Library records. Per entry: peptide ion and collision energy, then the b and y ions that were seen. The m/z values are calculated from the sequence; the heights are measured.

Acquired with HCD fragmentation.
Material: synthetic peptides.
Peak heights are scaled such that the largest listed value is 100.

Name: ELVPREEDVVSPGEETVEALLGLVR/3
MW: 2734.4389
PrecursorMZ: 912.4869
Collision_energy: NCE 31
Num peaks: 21
175.12 34 y1+
243.13 24 b2+
274.19 12 y2+
342.20 10 b3+
444.29 81 y4+
557.38 40 y5+
670.46 40 y6+
741.50 44 y7+
741.91 56 y14++
785.43 18 y15++
870.54 100 y8+
968.47 22 b8+
969.61 26 y9+
1067.54 47 b9+
1070.66 38 y10+
1166.61 46 b10+
1197.63 21 y22++
1199.70 21 y11+
1253.64 92 b11+
1385.76 16 y13+
1482.82 31 y14+

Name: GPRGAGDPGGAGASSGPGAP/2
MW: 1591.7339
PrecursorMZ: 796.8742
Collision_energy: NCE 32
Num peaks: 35
116.07 12 y1+
155.08 12 b2+
187.11 6 y2+
244.13 5 y3+
311.18 3 b3+
341.18 22 y4+
368.20 1 b4+
398.20 5 y5+
411.70 2 b10++
439.24 2 b5+
447.21 5 b11++
475.73 13 b12++
485.24 1 y6+
496.26 3 b6+
511.24 10 b13++
554.76 6 b14++
572.27 1 y7+
598.28 3 b15++
611.29 100 b7+
626.79 11 b16++
675.31 6 b17++
703.82 33 b18++
708.34 2 b8+
739.34 49 b19++
765.36 6 b9+
822.39 7 b10+
893.42 18 b11+
950.44 8 b12+
982.46 8 y13+
1021.48 23 b13+
1108.51 11 b14+
1195.55 14 b15+
1252.57 25 b16+
1406.64 2 b18+
1477.68 4 b19+

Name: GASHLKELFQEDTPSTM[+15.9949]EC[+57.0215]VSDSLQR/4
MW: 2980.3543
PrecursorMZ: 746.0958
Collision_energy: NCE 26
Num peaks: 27
129.07 3 b2+
175.12 8 y1+
303.18 5 y2+
353.18 2 y6++
402.71 3 y7++
416.26 3 y3+
482.73 5 y8++
503.29 20 y4+
518.59 2 b14+++
547.25 2 y9++
618.32 22 y5+
620.77 3 y10++
630.30 2 b17+++
673.31 7 b18+++
705.35 100 y6+
728.86 28 b13++
763.33 2 y13++
777.38 5 b14++
804.42 37 y7+
820.90 11 b15++
871.42 16 b16++
944.94 8 b17++
964.45 12 y8+
1009.46 14 b18++
1089.48 4 b19++
1093.49 9 y9+
1456.71 5 b13+

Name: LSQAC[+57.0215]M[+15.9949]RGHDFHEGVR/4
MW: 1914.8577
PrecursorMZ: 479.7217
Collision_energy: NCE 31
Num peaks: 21
175.12 25 y1+
201.12 18 b2+
287.14 4 y7+++
299.16 34 y5++
331.21 29 y3+
372.69 53 y6++
430.21 10 y7++
452.88 3 y11+++
460.25 54 y4+
506.22 11 y12+++
527.25 4 y9++
529.90 39 y13+++
572.59 18 y14+++
586.75 3 b10++
597.31 30 y5+
601.60 100 y15+++
678.81 9 y11++
744.38 36 y6+
758.83 16 y12++
794.35 56 y13++
859.41 18 y7+

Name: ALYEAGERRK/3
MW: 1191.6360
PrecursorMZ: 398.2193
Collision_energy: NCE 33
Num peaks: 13
147.11 1 y1+
185.13 9 b2+
230.16 6 y3++
303.21 2 y2+
323.19 2 y5++
358.71 23 y6++
423.23 19 y7++
459.32 3 y3+
504.76 100 y8++
561.31 15 y9++
645.38 1 y5+
716.42 2 y6+
845.46 1 y7+

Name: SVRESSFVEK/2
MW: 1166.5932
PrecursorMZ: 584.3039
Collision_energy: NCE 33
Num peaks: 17
147.11 43 y1+
187.11 3 b2+
276.16 27 y2+
343.21 5 b3+
375.22 9 y3+
397.20 3 b7++
472.25 2 b4+
522.29 1 y4+
559.28 2 b5+
609.32 2 y5+
646.32 27 b6+
696.36 2 y6+
793.38 100 b7+
825.40 3 y7+
892.45 63 b8+
981.50 1 y8+
1021.49 46 b9+

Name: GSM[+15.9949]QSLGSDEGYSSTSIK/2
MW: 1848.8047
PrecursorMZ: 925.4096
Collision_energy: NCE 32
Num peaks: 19
145.06 2 b2+
147.11 12 y1+
260.20 9 y2+
292.10 16 b3+
347.23 11 y3+
420.15 12 b4+
448.28 13 y4+
507.19 10 b5+
535.31 22 y5+
622.34 32 y6+
785.40 7 y7+
842.43 25 y8+
971.47 19 y9+
1086.49 13 y10+
1173.53 22 y11+
1230.55 100 y12+
1343.63 32 y13+
1430.66 37 y14+
1558.72 4 y15+

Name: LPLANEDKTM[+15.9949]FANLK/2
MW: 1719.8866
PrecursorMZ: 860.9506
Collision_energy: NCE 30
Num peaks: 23
147.11 21 y1+
211.14 67 b2+
260.20 24 y2+
324.23 23 b3+
374.24 21 y3+
395.27 20 b4+
445.28 14 y4+
592.35 6 y5+
638.35 14 b6+
663.82 7 y11++
699.34 31 y12++
731.36 17 b13++
753.38 9 b7+
755.88 17 y13++
787.90 8 b14++
804.41 100 y14++
840.43 16 y7+
968.52 9 y8+
1083.55 16 y9+
1212.59 6 y10+
1326.64 19 y11+
1397.67 17 y12+
1510.76 7 y13+

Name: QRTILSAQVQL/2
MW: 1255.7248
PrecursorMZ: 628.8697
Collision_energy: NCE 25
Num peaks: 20
132.10 5 y1+
260.16 46 y2+
285.17 4 b2+
350.21 2 b6++
359.23 17 y3+
385.73 6 b7++
449.76 68 b8++
487.29 5 y4+
499.29 49 b9++
499.30 49 b4+
558.32 3 y5+
563.32 33 b10++
612.38 32 b5+
645.36 5 y6+
699.41 15 b6+
758.44 2 y7+
770.45 22 b7+
898.51 81 b8+
997.58 100 b9+
1125.64 5 b10+